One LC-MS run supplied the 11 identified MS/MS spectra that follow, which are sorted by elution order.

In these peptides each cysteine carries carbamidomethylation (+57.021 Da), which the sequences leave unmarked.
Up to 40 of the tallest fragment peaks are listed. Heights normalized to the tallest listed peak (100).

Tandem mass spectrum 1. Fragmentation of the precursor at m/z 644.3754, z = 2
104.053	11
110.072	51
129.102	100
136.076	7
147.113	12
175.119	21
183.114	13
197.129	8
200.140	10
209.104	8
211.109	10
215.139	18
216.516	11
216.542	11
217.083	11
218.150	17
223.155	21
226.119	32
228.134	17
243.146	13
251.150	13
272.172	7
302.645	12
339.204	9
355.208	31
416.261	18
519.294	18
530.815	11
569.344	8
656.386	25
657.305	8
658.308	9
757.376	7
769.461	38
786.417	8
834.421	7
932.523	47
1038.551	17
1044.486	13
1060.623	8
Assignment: LNKYLSTLHAK - 99%
Theoretical neutral mass: 1286.7347 Da
Explained intensity: 70%
Cleavages seen: 8 of 10
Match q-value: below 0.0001
Taxon: Echinococcus multilocularis
Peak labels: 147.113: y_1 +K, 218.150: y_2 +A, 355.208: y_3 +H, 569.344: y_5 +TL, 656.386: y_6 +S, 769.461: y_7 +L, 932.523: y_8 +Y, 1060.623: y_9 +K, 530.815: y_9^2, 228.134: b_2 +LN, 519.294: b_4 +KY, 129.102: y_1-18, 211.109: b_2-17, 339.204: b_3-17, 200.140: a_2, 197.129: int(TL-18), 209.104: int(HA), 215.139: int(TL), 223.155: int(LH-28), 243.146: int(NK), 251.150: int(LH), 110.072: immonium H, 136.076: immonium Y

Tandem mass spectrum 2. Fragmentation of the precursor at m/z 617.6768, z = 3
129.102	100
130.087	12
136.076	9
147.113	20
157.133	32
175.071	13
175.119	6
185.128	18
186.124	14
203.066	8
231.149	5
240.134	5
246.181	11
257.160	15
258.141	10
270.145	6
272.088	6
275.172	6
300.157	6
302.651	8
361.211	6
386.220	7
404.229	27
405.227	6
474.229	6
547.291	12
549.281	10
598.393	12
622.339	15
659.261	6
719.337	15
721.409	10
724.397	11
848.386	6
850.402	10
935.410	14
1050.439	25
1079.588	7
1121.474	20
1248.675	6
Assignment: AGKFPTAVSHQEPLLQK - 90%
Theoretical neutral mass: 1850.0050 Da
Explained intensity: 44%
Cleavages seen: 6 of 16
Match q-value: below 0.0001
Taxon: Echinococcus multilocularis
Peak labels: 147.113: y_1 +K, 275.172: y_2 +Q, 598.393: y_5 +PLL, 1079.588: y_9, 724.397: y_13^2, 257.160: b_3 +AGK, 404.229: b_4 +F, 129.102: y_1-18, 130.087: y_1-17, 258.141: y_2-17, 240.134: b_3-17, 386.220: b_4-18, 270.145: int(PTA)

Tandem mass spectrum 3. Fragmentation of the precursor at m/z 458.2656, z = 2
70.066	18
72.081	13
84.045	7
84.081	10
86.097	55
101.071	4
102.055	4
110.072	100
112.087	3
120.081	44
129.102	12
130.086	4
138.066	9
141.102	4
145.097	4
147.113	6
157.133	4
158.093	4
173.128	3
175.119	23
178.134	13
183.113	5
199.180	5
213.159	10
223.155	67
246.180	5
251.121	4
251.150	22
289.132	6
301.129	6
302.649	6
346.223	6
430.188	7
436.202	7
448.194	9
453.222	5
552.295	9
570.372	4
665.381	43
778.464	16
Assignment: HIIVFMR - 99%
Theoretical neutral mass: 914.5160 Da
Explained intensity: 74%
Cleavages seen: 5 of 6
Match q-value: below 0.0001
Taxon: Echinococcus multilocularis
Peak labels: 175.119: y_1 +R, 453.222: y_3 +FM, 552.295: y_4 +V, 665.381: y_5 +I, 778.464: y_6 +I, 251.150: b_2 +HI, 158.093: y_1-17, 289.132: y_2-17, 436.202: y_3-17, 346.223: b_3-18, 223.155: a_2, 213.159: int(IV), 72.081: immonium V, 86.097: immonium L/I, 110.072: immonium H, 112.087: immonium R-17, 120.081: immonium F

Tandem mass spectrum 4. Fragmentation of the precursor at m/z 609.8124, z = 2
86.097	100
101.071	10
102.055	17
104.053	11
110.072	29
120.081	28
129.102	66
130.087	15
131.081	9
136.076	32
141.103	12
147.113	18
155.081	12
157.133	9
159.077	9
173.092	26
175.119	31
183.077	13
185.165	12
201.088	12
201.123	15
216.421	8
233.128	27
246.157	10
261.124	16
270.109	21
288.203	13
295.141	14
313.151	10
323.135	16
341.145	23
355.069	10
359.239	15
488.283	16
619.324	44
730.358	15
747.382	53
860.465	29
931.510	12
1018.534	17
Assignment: EASALQMELAR - 99%
Theoretical neutral mass: 1217.6074 Da
Explained intensity: 58%
Cleavages seen: 9 of 10
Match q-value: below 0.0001
Taxon: Echinococcus multilocularis
Peak labels: 175.119: y_1 +R, 246.157: y_2 +A, 359.239: y_3 +L, 488.283: y_4 +E, 619.324: y_5 +M, 747.382: y_6 +Q, 860.465: y_7 +L, 931.510: y_8 +A, 1018.534: y_9 +S, 201.088: b_2 +EA, 730.358: y_6-17, 183.077: b_2-18, 270.109: b_3-18, 341.145: b_4-18, 102.055: a_1, 173.092: a_2, 131.081: int(AS-28), 159.077: int(AS), 86.097: immonium L/I, 101.071: immonium Q, 104.053: immonium M

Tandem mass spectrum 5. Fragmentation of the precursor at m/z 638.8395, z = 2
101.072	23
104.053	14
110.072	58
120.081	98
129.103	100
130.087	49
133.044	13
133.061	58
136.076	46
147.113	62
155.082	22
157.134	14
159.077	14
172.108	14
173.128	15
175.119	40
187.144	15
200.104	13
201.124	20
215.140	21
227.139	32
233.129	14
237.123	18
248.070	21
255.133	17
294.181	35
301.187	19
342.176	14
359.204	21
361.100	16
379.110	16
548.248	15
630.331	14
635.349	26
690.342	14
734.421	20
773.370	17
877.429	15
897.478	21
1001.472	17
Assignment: QALDHFTVAFK - 90%
Theoretical neutral mass: 1275.6612 Da
Explained intensity: 44%
Cleavages seen: 3 of 10
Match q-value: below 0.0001
Taxon: Echinococcus multilocularis
Peak labels: 147.113: y_1 +K, 294.181: y_2 +F, 200.104: b_2 +QA, 129.103: y_1-18, 130.087: y_1-17, 548.248: b_5-17, 101.072: a_1, 172.108: a_2, 630.331: prec-17^2, 110.072: immonium H, 120.081: immonium F

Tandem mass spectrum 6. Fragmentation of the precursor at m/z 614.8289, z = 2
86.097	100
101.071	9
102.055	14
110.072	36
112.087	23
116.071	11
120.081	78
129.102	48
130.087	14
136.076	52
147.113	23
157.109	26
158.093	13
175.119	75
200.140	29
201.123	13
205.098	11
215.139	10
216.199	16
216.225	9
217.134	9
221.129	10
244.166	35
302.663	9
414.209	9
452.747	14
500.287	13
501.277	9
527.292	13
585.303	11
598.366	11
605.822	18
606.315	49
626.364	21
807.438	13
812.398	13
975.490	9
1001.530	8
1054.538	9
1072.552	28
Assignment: RPFTFYLER - 99%
Theoretical neutral mass: 1227.6400 Da
Explained intensity: 55%
Cleavages seen: 4 of 8
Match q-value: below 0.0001
Taxon: Echinococcus multilocularis
Peak labels: 175.119: y_1 +R, 975.490: y_7, 1072.552: y_8 +P, 812.398: b_6, 1054.538: b_8 +LE, 157.109: y_1-18, 158.093: y_1-17, 605.822: prec-18^2, 606.315: prec-17^2, 86.097: immonium L/I, 102.055: immonium E, 112.087: immonium R-17, 120.081: immonium F, 136.076: immonium Y

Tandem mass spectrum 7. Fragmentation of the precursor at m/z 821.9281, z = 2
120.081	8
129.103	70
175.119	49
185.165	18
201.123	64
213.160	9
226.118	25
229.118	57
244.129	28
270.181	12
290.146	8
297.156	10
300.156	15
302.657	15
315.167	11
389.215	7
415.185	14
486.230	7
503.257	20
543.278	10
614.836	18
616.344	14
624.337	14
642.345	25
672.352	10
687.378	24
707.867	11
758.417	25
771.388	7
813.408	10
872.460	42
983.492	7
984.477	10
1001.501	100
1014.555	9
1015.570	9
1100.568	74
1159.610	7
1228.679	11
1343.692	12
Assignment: DLADKVENAAINVDR - 99%
Theoretical neutral mass: 1641.8322 Da
Explained intensity: 77%
Cleavages seen: 13 of 14
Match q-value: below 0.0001
Taxon: Echinococcus multilocularis
Peak labels: 175.119: y_1 +R, 290.146: y_2 +D, 389.215: y_3 +V, 503.257: y_4 +N, 616.344: y_5 +I, 687.378: y_6 +A, 758.417: y_7 +A, 872.460: y_8 +N, 1001.501: y_9 +E, 1100.568: y_10 +V, 614.836: y_11^2 +K, 1343.692: y_12 +D, 672.352: y_12^2, 707.867: y_13^2 +A, 229.118: b_2 +DL, 300.156: b_3 +A, 415.185: b_4 +D, 543.278: b_5 +K, 642.345: b_6 +V, 771.388: b_7 +E, 486.230: y_4-17, 983.492: y_9-18, 984.477: y_9-17, 624.337: b_6-18, 201.123: a_2, 813.408: prec-17^2, 244.129: int(DK), 315.167: int(ADK)

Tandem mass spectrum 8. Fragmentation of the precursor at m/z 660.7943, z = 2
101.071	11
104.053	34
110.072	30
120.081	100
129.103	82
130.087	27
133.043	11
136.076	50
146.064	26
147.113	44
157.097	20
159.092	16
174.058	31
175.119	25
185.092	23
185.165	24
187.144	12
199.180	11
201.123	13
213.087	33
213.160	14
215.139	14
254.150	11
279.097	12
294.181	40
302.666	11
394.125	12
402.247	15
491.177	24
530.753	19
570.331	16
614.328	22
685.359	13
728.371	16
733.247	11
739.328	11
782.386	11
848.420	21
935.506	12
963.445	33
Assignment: [Acetyl]-MSPDYDYLFK - 99%
Theoretical neutral mass: 1319.5744 Da
Explained intensity: 70%
Cleavages seen: 8 of 9
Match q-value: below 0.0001
Taxon: Echinococcus multilocularis
Peak labels: 147.113: y_1 +K, 294.181: y_2 +F, 570.331: y_4 +YL, 685.359: y_5 +D, 848.420: y_6 +Y, 963.445: y_7 +D, 530.753: y_8^2 +P, 174.058: b_1 +[Acetyl]-M, 129.103: y_1-18, 130.087: y_1-17, 733.247: b_6-18, 146.064: a_1, 157.097: int(SP-28), 185.092: int(SP), 213.087: int(PD), 279.097: int(DY), 394.125: int(DYD), 491.177: int(PDYD), 104.053: immonium M, 120.081: immonium F, 136.076: immonium Y

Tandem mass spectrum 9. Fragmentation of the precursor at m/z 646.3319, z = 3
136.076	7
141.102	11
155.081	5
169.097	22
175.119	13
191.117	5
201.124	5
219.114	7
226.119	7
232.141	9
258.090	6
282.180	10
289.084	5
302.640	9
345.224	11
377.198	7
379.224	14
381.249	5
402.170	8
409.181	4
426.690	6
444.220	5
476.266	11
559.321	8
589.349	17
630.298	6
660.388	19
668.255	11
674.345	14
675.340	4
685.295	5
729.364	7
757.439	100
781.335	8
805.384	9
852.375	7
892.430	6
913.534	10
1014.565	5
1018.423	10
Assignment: FAMCSAIAATGVPALVMAR - 99%
Theoretical neutral mass: 1935.9733 Da
Explained intensity: 63%
Cleavages seen: 11 of 18
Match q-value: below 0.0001
Taxon: Echinococcus multilocularis
Peak labels: 175.119: y_1 +R, 377.198: y_3 +MA, 476.266: y_4 +V, 589.349: y_5 +L, 660.388: y_6 +A, 757.439: y_7 +P, 379.224: y_7^2, 913.534: y_9 +GV, 219.114: b_2 +FA, 668.255: b_6, 781.335: b_7 +I, 852.375: b_8 +A, 191.117: a_2, 141.102: int(PA-28), 169.097: int(PA), 282.180: int(PAL), 381.249: int(VPAL)
Likely interfering peptide: DVGHFEFADIMDVDGLR, 3+, precursor 645.97. Ions: 345.224: y_3, 409.181: b_4, 559.321: y_5, 674.345: y_6, 685.295: b_6, 805.384: y_7, 1018.423: b_9

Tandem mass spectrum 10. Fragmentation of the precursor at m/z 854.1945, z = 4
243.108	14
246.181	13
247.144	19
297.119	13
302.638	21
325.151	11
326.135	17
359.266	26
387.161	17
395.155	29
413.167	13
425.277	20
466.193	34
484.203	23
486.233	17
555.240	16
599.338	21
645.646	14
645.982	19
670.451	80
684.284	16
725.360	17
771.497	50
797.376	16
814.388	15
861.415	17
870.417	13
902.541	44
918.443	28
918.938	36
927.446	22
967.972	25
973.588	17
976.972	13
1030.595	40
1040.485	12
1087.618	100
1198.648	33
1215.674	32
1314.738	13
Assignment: QVDSAAELFQHLQSGQNVFVQGGAMTPTILVK - 90%
Theoretical neutral mass: 3412.7449 Da
Explained intensity: 84%
Cleavages seen: 14 of 31
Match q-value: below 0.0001
Taxon: Echinococcus multilocularis
Peak labels: 246.181: y_2 +VK, 359.266: y_3 +L, 670.451: y_6 +PTI, 771.497: y_7 +T, 902.541: y_8 +M, 973.588: y_9 +A, 1030.595: y_10 +G, 1087.618: y_11 +G, 1215.674: y_12 +Q, 1314.738: y_13 +V, 814.388: b_8, 870.417: b_16^2, 927.446: b_17^2 +N, 976.972: b_18^2 +V, 1198.648: y_12-17, 599.338: y_12-18^2, 325.151: b_3-18, 326.135: b_3-17, 413.167: b_4-17, 484.203: b_5-17, 555.240: b_6-17, 684.284: b_7-17, 797.376: b_8-17, 725.360: b_13-18^2, 861.415: b_16-18^2, 918.443: b_17-18^2, 918.938: b_17-17^2, 967.972: b_18-18^2, 243.108: int(QN), 247.144: int(VF), 387.161: int(SGQN), 425.277: int(PTIL)

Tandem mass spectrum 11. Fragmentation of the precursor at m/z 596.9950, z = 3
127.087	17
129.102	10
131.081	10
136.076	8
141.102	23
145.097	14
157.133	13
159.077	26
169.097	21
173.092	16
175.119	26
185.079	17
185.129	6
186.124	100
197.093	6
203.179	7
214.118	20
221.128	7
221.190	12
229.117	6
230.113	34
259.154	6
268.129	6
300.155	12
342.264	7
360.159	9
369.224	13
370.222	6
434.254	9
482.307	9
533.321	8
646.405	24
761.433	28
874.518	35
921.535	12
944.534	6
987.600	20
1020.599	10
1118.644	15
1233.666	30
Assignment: NVSAAIDMLLDLVMKR - 99%
Theoretical neutral mass: 1787.9638 Da
Explained intensity: 66%
Cleavages seen: 10 of 15
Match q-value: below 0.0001
Taxon: Echinococcus multilocularis
Peak labels: 175.119: y_1 +R, 434.254: y_3 +MK, 533.321: y_4 +V, 646.405: y_5 +L, 761.433: y_6 +D, 874.518: y_7 +L, 987.600: y_8 +L, 1118.644: y_9 +M, 1233.666: y_10 +D, 214.118: b_2 +NV, 197.093: b_2-17, 186.124: a_2, 131.081: int(SA-28), 157.133: int(AI-28), 159.077: int(SA), 185.129: int(AI), 229.117: int(ID), 230.113: int(SAA), 300.155: int(AID), 360.159: int(IDM)

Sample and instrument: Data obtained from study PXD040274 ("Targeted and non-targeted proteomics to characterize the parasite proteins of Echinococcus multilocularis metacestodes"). Sample from Echinococcus multilocularis. The sample: material: metacestode vesicle tissue; method: nanoLC C18, Q Exactive, data-dependent label-free. The protease used was trypsin. Fragmentation type: HCD.